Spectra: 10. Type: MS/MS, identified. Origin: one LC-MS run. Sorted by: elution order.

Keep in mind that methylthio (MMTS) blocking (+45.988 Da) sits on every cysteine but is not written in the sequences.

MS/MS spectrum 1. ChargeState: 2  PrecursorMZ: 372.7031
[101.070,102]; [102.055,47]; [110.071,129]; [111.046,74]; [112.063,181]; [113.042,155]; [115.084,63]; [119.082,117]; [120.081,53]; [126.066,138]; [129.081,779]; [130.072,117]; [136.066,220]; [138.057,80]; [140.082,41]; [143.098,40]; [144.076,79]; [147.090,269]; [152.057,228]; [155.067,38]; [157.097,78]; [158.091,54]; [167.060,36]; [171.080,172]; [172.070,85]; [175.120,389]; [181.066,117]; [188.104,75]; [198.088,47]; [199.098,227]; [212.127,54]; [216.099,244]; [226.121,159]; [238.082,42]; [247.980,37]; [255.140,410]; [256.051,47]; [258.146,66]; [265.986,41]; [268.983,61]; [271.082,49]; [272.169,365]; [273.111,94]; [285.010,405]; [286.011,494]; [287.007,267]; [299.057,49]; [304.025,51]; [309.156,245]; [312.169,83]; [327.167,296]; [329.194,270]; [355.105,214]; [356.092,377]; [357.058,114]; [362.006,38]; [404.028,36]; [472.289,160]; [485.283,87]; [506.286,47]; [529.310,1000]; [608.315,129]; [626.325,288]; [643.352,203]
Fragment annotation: 175.120 = y1 | 272.169 = y2 | 472.289 = y4 | 529.310 = y5 | 643.352 = y6 | 216.099 = b2 | 158.091 = y1-17 | 626.325 = y6-17 | 198.088 = b2-18 | 188.104 = a2 | 258.146 = GVT internal
Match: TNGVTPR - 0.98
Matched intensity: 27% | Backbone bonds with an ion: 5 of 6 | Order not fixed by the main ion series: V4-T5

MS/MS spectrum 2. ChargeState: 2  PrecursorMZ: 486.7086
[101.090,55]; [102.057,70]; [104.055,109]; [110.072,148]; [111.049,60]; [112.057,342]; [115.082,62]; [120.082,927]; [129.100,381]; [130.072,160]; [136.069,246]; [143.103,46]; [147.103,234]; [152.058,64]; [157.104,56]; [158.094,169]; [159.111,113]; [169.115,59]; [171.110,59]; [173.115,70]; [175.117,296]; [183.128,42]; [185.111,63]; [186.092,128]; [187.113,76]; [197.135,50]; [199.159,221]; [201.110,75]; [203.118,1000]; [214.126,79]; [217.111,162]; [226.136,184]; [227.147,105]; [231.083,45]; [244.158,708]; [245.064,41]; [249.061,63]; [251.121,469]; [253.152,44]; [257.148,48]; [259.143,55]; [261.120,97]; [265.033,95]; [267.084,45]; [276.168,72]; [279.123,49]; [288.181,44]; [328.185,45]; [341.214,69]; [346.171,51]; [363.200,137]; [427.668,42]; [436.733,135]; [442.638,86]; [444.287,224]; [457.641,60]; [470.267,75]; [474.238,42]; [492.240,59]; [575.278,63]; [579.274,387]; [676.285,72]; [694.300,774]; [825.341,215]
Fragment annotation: 175.117 = y1 | 276.168 = y2 | 363.200 = y3 | 492.240 = y4 | 579.274 = y5 | 694.300 = y6 | 825.341 = y7 | 158.094 = y1-17 | 259.143 = y2-17 | 346.171 = y3-17 | 474.238 = y4-18 | 676.285 = y6-18 | 251.121 = a2 | 104.055 = Imm-M | 120.082 = Imm-F
Match: FMDSESTR - 0.99
Matched intensity: 37% | Backbone bonds with an ion: 7 of 7 | Order not fixed by the main ion series: none

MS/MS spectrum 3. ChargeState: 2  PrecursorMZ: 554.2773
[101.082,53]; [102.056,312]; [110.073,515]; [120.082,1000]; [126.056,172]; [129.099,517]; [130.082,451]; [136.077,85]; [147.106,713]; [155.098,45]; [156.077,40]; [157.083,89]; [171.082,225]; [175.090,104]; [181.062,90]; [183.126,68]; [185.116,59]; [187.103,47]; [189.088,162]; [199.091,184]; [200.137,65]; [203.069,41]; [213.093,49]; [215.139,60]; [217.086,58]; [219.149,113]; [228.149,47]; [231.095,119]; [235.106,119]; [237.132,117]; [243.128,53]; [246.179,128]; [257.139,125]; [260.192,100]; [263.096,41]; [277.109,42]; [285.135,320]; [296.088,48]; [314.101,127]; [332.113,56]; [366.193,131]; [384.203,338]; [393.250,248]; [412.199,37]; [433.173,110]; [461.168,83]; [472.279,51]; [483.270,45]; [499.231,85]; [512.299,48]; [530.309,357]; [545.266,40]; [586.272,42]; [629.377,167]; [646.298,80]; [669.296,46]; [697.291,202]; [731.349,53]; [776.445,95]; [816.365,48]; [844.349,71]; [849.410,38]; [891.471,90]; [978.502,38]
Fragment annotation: 246.179 = y2 | 393.250 = y3 | 530.309 = y4 | 629.377 = y5 | 776.445 = y6 | 891.471 = y7 | 978.502 = y8 | 332.113 = b3 | 512.299 = y4-18 | 314.101 = b3-18 | 461.168 = b4-18 | 697.291 = b6-18 | 102.056 = a1 | 189.088 = a2 | 545.266 = prec-18(2+) | 257.139 = HF-28 internal | 285.135 = HF internal | 384.203 = FVH internal | 483.270 = VHFV internal | 499.231 = DFVH internal | 110.073 = Imm-H | 120.082 = Imm-F
Match: ESDFVHFVK - 0.99
Matched intensity: 49% | Backbone bonds with an ion: 7 of 8 | Protein match: diaminopimelate epimerase (KY290_038264, A0ABQ7TZ74) | Order not fixed by the main ion series: V8-K9

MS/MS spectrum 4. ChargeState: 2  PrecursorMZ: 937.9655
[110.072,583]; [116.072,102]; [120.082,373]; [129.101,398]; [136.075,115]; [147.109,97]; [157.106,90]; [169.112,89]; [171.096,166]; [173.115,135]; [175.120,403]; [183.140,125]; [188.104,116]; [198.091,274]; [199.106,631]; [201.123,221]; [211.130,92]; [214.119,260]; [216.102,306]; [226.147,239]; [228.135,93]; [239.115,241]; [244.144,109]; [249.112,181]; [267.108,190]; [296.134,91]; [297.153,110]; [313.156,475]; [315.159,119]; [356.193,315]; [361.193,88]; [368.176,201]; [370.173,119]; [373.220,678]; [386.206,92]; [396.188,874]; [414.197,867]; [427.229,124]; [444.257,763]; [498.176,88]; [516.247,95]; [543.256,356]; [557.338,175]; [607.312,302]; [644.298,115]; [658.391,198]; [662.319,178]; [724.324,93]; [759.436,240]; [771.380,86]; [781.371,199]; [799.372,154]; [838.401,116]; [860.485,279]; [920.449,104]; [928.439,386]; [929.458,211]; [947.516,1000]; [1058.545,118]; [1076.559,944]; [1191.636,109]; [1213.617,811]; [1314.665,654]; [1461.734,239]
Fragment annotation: 175.120 = y1 | 373.220 = y3 | 444.257 = y4 | 557.338 = y5 | 658.391 = y6 | 759.436 = y7 | 860.485 = y8 | 947.516 = y9 | 1076.559 = y10 | 1213.617 = y11 | 607.312 = y11(2+) | 1314.665 = y12 | 1461.734 = y13 | 199.106 = b2 | 414.197 = b4 | 662.319 = b6 | 799.372 = b7 | 356.193 = y3-17 | 427.229 = y4-17 | 1058.545 = y10-18 | 396.188 = b4-18 | 543.256 = b5-18 | 644.298 = b6-18 | 781.371 = b7-18 | 386.206 = a4 | 771.380 = a7 | 929.458 = prec-17(2+) | 214.119 = VN internal | 239.115 = TH internal | 267.108 = HE internal | 110.072 = Imm-H | 120.082 = Imm-F
Match: (+42.01)-GVNTFTHESTTTIAPTR - 0.99
Matched intensity: 71% | Backbone bonds with an ion: 13 of 16 | Protein match: PR10 (LOC102582578, M0ZMA9) | Order not fixed by the main ion series: G1-V2, N3-T4, P15-T16

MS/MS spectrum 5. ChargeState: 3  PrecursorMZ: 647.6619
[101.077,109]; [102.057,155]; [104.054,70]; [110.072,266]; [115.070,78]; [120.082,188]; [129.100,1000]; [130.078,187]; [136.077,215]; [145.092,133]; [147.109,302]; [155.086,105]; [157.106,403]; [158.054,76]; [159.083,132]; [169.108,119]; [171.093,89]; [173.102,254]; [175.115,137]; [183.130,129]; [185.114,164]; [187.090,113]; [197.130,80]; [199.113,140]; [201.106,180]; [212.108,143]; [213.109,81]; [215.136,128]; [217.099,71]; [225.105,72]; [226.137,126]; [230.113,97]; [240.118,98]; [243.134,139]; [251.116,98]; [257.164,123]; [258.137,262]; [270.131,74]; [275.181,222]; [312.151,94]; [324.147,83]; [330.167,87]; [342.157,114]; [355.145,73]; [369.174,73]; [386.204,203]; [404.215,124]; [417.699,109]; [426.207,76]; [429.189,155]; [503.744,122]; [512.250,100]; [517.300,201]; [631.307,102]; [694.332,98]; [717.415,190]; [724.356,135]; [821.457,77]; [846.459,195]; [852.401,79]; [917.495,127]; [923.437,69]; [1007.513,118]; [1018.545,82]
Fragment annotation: 404.215 = y3 | 517.300 = y4 | 717.415 = y6 | 846.459 = y7 | 917.495 = y8 | 1018.545 = y9 | 342.157 = b3 | 429.189 = b4 | 312.151 = b6(2+) | 694.332 = b7 | 852.401 = b9 | 923.437 = b10 | 386.204 = y3-18 | 187.090 = b2-18 | 324.147 = b3-18 | 417.699 = b9-18(2+) | 503.744 = b11-18(2+) | 230.113 = ATG internal | 330.167 = ESI internal | 102.057 = Imm-E | 110.072 = Imm-H | 120.082 = Imm-F
Match: GFHSPPATGATAESILEQK - 0.99
Matched intensity: 31% | Backbone bonds with an ion: 11 of 18 | Protein match: Hydrogen peroxide induced protein 1 (KY290_018219, A0ABQ7VDL2) | Order not fixed by the main ion series: G1-H3, T8-G9, S14-I15, E17-K19

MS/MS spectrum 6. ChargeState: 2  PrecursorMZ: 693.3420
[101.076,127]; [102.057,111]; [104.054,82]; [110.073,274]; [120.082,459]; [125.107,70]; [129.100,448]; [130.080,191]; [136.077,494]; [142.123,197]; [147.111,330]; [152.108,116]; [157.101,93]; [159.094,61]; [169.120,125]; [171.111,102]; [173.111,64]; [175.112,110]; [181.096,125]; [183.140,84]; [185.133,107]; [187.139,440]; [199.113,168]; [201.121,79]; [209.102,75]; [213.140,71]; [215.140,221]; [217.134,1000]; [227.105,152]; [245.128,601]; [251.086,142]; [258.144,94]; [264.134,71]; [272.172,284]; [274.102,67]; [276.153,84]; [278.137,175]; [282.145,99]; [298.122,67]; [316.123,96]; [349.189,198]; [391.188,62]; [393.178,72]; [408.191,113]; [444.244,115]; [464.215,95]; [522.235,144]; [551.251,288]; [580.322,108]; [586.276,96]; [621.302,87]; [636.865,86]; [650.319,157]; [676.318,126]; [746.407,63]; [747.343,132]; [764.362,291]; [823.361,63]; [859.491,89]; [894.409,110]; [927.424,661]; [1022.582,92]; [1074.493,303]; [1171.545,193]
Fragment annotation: 147.111 = y1 | 349.189 = y3 | 464.215 = y4 | 551.251 = y5 | 650.319 = y6 | 764.362 = y7 | 927.424 = y8 | 1074.493 = y9 | 1171.545 = y10 | 586.276 = y10(2+) | 215.140 = b2 | 274.102 = SDA internal | 408.191 = PFY internal | 522.235 = PFYN internal | 621.302 = PFYNV internal | 104.054 = Imm-M | 120.082 = Imm-F | 136.077 = Imm-Y
Match: LTPFYNVSDAMK - 0.99
Matched intensity: 37% | Backbone bonds with an ion: 9 of 11 | Protein match: Peptidase M20 dimerisation domain-containing protein (KY290_034535, A0ABQ7U3H6) | Order not fixed by the main ion series: L1-T2, A10-M11

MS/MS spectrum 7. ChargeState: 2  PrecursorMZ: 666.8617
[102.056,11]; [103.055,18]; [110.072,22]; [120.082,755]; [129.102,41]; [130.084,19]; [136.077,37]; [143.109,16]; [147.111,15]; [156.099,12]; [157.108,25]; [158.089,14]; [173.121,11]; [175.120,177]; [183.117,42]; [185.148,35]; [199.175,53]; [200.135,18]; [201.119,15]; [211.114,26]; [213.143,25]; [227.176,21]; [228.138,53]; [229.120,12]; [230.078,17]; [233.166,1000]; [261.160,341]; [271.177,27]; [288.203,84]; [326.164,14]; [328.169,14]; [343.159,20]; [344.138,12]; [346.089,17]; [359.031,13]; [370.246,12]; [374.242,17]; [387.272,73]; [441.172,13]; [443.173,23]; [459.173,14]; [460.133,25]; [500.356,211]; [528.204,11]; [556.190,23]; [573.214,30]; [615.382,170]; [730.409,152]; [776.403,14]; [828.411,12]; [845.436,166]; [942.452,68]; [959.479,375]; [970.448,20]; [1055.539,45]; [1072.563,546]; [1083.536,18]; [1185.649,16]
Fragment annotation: 175.120 = y1 | 288.203 = y2 | 387.272 = y3 | 500.356 = y4 | 615.382 = y5 | 730.409 = y6 | 845.436 = y7 | 959.479 = y8 | 1072.563 = y9 | 1185.649 = y10 | 261.160 = b2 | 374.242 = b3 | 157.108 = y1-18 | 271.177 = y2-17 | 370.246 = y3-17 | 828.411 = y7-17 | 942.452 = y8-17 | 1055.539 = y9-17 | 233.166 = a2 | 227.176 = IL internal | 229.120 = DL internal | 230.078 = ND internal | 343.159 = LND internal | 346.089 = DDD internal | 459.173 = DDDL internal | 460.133 = NDDD internal | 120.082 = Imm-F
Match: FILNDDDLVLR - 0.99
Matched intensity: 87% | Backbone bonds with an ion: 10 of 10 | Order not fixed by the main ion series: none

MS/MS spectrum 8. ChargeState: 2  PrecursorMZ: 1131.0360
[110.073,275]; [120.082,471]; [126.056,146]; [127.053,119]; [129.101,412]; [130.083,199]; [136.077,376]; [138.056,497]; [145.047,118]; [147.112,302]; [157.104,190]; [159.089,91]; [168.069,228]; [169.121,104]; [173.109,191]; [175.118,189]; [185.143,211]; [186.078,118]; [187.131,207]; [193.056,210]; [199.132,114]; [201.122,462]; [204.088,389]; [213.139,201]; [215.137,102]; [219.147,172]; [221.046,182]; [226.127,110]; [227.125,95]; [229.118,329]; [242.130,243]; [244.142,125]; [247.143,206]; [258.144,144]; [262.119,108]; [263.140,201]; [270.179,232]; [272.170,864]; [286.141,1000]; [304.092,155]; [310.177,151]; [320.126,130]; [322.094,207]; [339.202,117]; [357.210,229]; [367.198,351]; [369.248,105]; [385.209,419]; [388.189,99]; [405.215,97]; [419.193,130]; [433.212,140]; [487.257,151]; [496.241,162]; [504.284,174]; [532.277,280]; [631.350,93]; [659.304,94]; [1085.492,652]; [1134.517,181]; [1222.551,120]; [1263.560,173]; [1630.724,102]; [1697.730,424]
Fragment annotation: 147.112 = y1 | 310.177 = y2 | 367.198 = y3 | 496.241 = y4 | 659.304 = y5 | 1085.492 = y9 | 1222.551 = y10 | 1630.724 = y13 | 286.141 = b3 | 385.209 = b4 | 532.277 = b5 | 631.350 = b6 | 258.144 = a3 | 504.284 = a5 | 110.073 = Imm-H | 120.082 = Imm-F | 136.077 = Imm-Y
Match: GDLVFVFNFHPNNTYEGYK - 0.99
Matched intensity: 35% | Backbone bonds with an ion: 11 of 18 | Order not fixed by the main ion series: G1-L3, F7-F9, P11-T14

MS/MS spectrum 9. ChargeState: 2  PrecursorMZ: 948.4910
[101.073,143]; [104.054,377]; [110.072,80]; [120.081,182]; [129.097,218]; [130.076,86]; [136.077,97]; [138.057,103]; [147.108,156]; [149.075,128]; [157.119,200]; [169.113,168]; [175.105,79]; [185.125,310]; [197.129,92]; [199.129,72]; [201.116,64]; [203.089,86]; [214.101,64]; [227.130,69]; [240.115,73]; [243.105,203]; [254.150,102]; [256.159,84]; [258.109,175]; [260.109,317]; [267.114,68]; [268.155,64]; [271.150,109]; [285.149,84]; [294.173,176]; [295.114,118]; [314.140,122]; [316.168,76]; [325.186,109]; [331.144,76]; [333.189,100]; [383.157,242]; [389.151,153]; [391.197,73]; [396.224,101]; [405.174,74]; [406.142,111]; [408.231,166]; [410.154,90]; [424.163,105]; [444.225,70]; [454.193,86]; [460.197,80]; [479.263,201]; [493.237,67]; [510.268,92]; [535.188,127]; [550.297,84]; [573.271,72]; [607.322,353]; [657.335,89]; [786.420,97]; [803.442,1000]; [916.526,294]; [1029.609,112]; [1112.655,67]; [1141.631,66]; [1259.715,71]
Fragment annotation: 408.231 = y3 | 479.263 = y4 | 550.297 = y5 | 607.322 = y6 | 803.442 = y8 | 916.526 = y9 | 1029.609 = y10 | 316.168 = b3 | 444.225 = b4 | 573.271 = b5 | 391.197 = y3-17 | 786.420 = y8-17 | 1259.715 = y12-64 | 254.150 = PVG internal | 325.186 = PVGA internal | 331.144 = AMQ internal | 389.151 = MQE internal | 396.224 = PVGAA internal | 405.174 = QEF internal | 510.268 = PVGAAN internal | 104.054 = Imm-M | 120.081 = Imm-F
Match: LAMQEFM(+15.99)ILPVGAANFK - 0.99
Matched intensity: 44% | Backbone bonds with an ion: 10 of 16 | Order not fixed by the main ion series: L1-M3, F6-M7, P10-V11, N15-K17

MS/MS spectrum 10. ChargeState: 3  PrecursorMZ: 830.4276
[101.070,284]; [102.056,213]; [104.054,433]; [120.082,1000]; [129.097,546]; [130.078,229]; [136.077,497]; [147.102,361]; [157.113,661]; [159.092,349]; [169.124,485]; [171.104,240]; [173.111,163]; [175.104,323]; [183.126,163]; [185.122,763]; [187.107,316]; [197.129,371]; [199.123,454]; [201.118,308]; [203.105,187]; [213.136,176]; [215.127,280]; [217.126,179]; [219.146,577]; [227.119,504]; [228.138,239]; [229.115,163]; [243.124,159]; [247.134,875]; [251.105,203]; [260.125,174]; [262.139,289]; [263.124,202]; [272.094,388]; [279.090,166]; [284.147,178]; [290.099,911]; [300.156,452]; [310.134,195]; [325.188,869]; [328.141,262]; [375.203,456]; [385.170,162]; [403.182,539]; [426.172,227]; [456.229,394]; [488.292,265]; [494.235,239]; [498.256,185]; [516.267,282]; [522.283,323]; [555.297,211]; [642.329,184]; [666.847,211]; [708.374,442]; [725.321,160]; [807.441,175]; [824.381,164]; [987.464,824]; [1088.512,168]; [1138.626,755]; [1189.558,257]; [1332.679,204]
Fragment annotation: 262.139 = y2 | 708.374 = y5 | 807.441 = y6 | 1332.679 = y11 | 666.847 = y11(2+) | 290.099 = b3 | 403.182 = b4 | 516.267 = b5 | 385.170 = b4-18 | 498.256 = b5-18 | 300.156 = GEL internal | 325.188 = PVQ internal | 456.229 = PVQM internal | 555.297 = PVQMV internal | 642.329 = PVQMVS internal | 101.070 = Imm-Q | 102.056 = Imm-E | 104.054 = Imm-M | 120.082 = Imm-F | 159.092 = Imm-W
Match: SSDLLPVQMVSPEGELVWFLDK - 0.90
Matched intensity: 34% | Backbone bonds with an ion: 7 of 21 | Order not fixed by the main ion series: S1-D3, P6-S11, P12-L16, W18-L20, D21-K22

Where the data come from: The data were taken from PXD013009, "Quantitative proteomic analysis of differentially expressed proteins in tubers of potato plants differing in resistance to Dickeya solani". The analysed material came from Solanum tuberosum. The study compares tuber proteomes of potato cultivars and diploid Solanum hybrid clones that are highly resistant or susceptible to the soft-rot bacterium Dickeya solani. Tubers were wounded and inoculated with bacteria, mock-inoculated with water, or left intact, and sampled 8 hours later for label-free proteomics. Conditions of this sample: material: tuber tissue. Protein cleavage by trypsin. The instrument used was Q Exactive.